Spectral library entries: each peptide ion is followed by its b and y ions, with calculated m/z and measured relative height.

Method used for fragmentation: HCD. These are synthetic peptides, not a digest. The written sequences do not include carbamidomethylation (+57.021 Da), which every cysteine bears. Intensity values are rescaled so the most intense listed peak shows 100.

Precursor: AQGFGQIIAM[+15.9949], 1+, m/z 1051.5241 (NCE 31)
BEGIN PEAKS
166.053[28] (y1)
200.103[48] (b2)
237.090[65] (y2)
257.124[65] (b3)
350.174[44] (y3)
404.193[36] (b4)
461.214[57] (b5)
589.273[59] (b6)
591.317[42] (y5)
702.357[100] (b7)
END PEAKS

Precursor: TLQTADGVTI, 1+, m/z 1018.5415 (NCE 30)
BEGIN PEAKS
215.139[68] (b2)
233.150[30] (y2)
343.198[100] (b3)
444.245[31] (b4)
504.266[6] (y5)
515.282[24] (b5)
575.304[10] (y6)
630.309[29] (b6)
676.351[10] (y7)
687.331[49] (b7)
786.399[52] (b8)
887.447[13] (b9)
END PEAKS

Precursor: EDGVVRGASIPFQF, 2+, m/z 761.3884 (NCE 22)
BEGIN PEAKS
294.145[17] (y2)
401.167[2] (b4)
441.213[1] (y3)
538.266[100] (y4)
541.285[5] (b11++)
614.820[2] (b12++)
651.350[3] (y5)
656.336[2] (b6)
678.849[17] (b13++)
738.382[1] (y6)
784.395[3] (b8)
871.427[3] (b9)
984.511[85] (b10)
1022.542[1] (y9)
1121.610[1] (y10)
1228.632[9] (b12)
END PEAKS

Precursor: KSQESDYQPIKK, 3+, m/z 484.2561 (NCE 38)
BEGIN PEAKS
147.113[20] (y1)
216.134[7] (b2)
243.176[9] (y4++)
275.208[66] (y2)
344.193[9] (b3)
388.292[13] (y3)
473.235[12] (b4)
485.345[94] (y4)
560.267[8] (b5)
675.294[100] (b6)
776.466[4] (y6)
838.358[15] (b7)
891.493[4] (y7)
978.525[4] (y8)
1107.568[2] (y9)
END PEAKS

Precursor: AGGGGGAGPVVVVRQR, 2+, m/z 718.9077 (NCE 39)
BEGIN PEAKS
129.066[29] (b2)
175.119[100] (y1)
186.087[18] (b3)
243.109[18] (b4)
300.130[16] (b5)
303.178[26] (y2)
357.152[24] (b6)
428.189[14] (b7)
476.806[23] (y8++)
485.210[22] (b8)
505.317[40] (y9++)
540.835[14] (y10++)
558.347[13] (y4)
569.346[14] (y11++)
654.878[34] (y14++)
657.415[20] (y5)
681.331[12] (b10)
683.389[16] (y15++)
756.484[17] (y6)
952.605[27] (y8)
1009.627[20] (y9)
1080.664[12] (y10)
END PEAKS

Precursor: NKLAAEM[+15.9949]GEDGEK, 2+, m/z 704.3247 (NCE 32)
BEGIN PEAKS
147.113[11] (y1)
243.145[66] (b2)
276.155[2] (y2)
314.177[6] (b6++)
333.177[27] (y3)
356.229[65] (b3)
427.266[25] (b4)
448.204[14] (y4)
498.303[10] (b5)
577.246[3] (y5)
627.346[4] (b6)
634.268[18] (y6)
647.303[18] (y12++)
774.381[2] (b7)
781.303[17] (y7)
910.346[19] (y8)
981.383[47] (y9)
1052.420[100] (y10)
1075.472[7] (b10)
1165.504[72] (y11)
END PEAKS